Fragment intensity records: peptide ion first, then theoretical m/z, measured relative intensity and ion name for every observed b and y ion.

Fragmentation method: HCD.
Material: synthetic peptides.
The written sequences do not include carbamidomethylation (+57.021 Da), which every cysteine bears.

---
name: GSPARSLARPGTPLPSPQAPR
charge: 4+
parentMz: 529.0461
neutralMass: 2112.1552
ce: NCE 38
x: [145.061,175.119,272.172,284.664,343.209,376.706,448.757,469.252,471.267,481.775,482.272,497.283,525.794,568.320,576.318,624.844,655.352,681.386,740.405,752.405,773.428]
height: [3,20,11,40,20,7,9,4,26,3,3,3,5,86,100,7,23,77,4,58,9]
ion: ["b2","y1","y2","y5 2+","y3","y7 2+","b9 2+","b5","y4","y9 2+","y14 3+","b10 2+","b11 2+","y5","b12 2+","b13 2+","y6","b14 2+","b8","y7","b16 2+"]

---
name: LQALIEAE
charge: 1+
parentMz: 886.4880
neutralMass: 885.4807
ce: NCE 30
x: [148.060,219.098,242.150,313.187,348.140,426.271,461.224,539.355,574.308,668.398,739.435]
height: [4,10,35,85,5,100,5,17,2,8,3]
ion: ["y1","y2","b2","b3","y3","b4","y4","b5","y5","b6","b7"]

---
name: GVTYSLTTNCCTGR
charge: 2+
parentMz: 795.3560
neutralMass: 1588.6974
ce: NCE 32
x: [157.097,175.119,232.140,258.145,333.188,421.208,485.197,493.219,508.240,541.740,653.249,767.292,868.340,969.388,1082.472,1169.504,1332.567,1415.593,1433.615]
height: [15,4,8,29,7,2,1,9,3,2,18,28,53,100,43,71,17,1,7]
ion: ["b2","y1","y2","b3","y3","b4","y8 2+","y4","b5","y9 2+","y5","y6","y7","y8","y9","y10","y11","b13","y12"]

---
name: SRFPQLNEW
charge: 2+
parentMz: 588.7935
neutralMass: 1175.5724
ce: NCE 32
x: [205.097,244.140,308.664,334.140,365.206,391.209,422.227,448.183,486.749,488.262,616.320,729.404,786.378,843.447,933.446,972.490]
height: [59,27,10,6,4,36,4,4,19,6,98,67,4,88,4,100]
ion: ["y1","b2","b5 2+","y2","b6 2+","b3","b7 2+","y3","b8 2+","b4","b5","b6","y6","b7","y7","b8"]

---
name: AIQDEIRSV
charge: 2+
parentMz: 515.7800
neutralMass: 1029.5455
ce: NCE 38
x: [118.086,185.128,205.118,313.187,361.219,474.303,603.346,718.373,846.432,959.516]
height: [3,18,5,2,32,52,49,73,100,2]
ion: ["y1","b2","y2","b3","y3","y4","y5","y6","y7","y8"]

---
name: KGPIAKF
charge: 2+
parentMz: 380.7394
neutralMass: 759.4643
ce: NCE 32
x: [166.086,186.124,283.176,288.181,294.181,365.218,396.261,467.298,478.302,575.355,595.393,632.377]
height: [100,11,7,26,59,48,15,44,7,19,26,37]
ion: ["y1","b2","b3","y5 2+","y2","y3","b4","b5","y4","y5","b6","y6"]

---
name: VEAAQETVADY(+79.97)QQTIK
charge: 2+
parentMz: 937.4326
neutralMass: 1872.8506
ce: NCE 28
x: [147.113,229.118,300.155,361.245,371.193,499.251,628.294,729.341,860.391,975.418,1046.455,1145.524,1246.572,1375.614]
height: [6,23,36,6,5,12,13,6,16,36,100,39,44,27]
ion: ["y1","b2","b3","y3","b4","b5","b6","b7","y6","y7","y8","y9","y10","y11"]

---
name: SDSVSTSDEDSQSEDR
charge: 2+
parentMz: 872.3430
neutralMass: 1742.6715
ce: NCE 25
x: [175.119,203.066,290.098,290.146,389.167,419.188,476.199,506.221,577.246,678.263,721.311,727.797,771.314,779.305,836.338,965.381,1080.408,1167.440,1268.487,1355.519]
height: [5,5,31,4,18,7,14,19,5,15,15,11,14,4,21,17,40,66,54,100]
ion: ["y1","b2","b3","y2","b4","y3","b5","y4","b6","y12 2+","y6","y13 2+","y14 2+","b8","y7","y8","y9","y10","y11","y12"]

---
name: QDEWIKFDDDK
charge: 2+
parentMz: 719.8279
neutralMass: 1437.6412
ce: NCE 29
x: [147.113,262.140,373.135,377.167,492.194,559.215,639.262,646.775,672.299,800.394,947.462,1062.489,1177.516,1292.543]
height: [44,95,8,50,40,9,100,17,3,45,17,30,47,35]
ion: ["y1","y2","b3","y3","y4","b4","y5","b10 2+","b5","b6","b7","b8","b9","b10"]

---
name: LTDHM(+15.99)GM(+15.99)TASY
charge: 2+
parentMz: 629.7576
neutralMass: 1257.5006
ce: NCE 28
x: [182.081,215.139,269.113,340.150,409.662,441.198,460.186,467.225,495.705,539.221,614.260,671.282,818.317,919.365,929.349,990.402,1044.376,1077.434,1145.424]
height: [52,6,100,4,9,3,25,4,11,20,6,4,21,16,1,40,4,12,2]
ion: ["y1","b2","y2","y3","b7 2+","y4","b8 2+","b4","b9 2+","b10 2+","b5","b6","b7","b8","y8","b9","y9","b10","y10"]

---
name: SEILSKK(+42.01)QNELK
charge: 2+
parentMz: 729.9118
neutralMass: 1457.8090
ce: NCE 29
x: [147.113,217.082,260.197,330.166,389.239,443.250,465.274,503.282,508.790,530.282,535.796,565.332,600.317,621.874,631.341,686.396,801.446,828.483,929.541,956.541,1016.573,1129.658,1199.627,1242.742,1312.711]
height: [23,74,28,78,3,13,2,13,20,9,3,42,21,57,15,8,41,10,34,4,100,48,14,10,8]
ion: ["y1","b2","y2","b3","y3","b4","y7 2+","y4","y8 2+","b5","b9 2+","y9 2+","b10 2+","y10 2+","y5","y11 2+","y6","b7","y7","b8","y8","y9","b10","y10","b11"]

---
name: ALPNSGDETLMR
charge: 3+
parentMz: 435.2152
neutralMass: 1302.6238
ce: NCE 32
x: [175.119,185.128,306.159,419.243,520.291,560.259,649.334,764.361,821.382,908.414,1022.457]
height: [85,67,100,33,12,5,18,7,14,29,23]
ion: ["y1","b2","y2","y3","y4","y10 2+","y5","y6","y7","y8","y9"]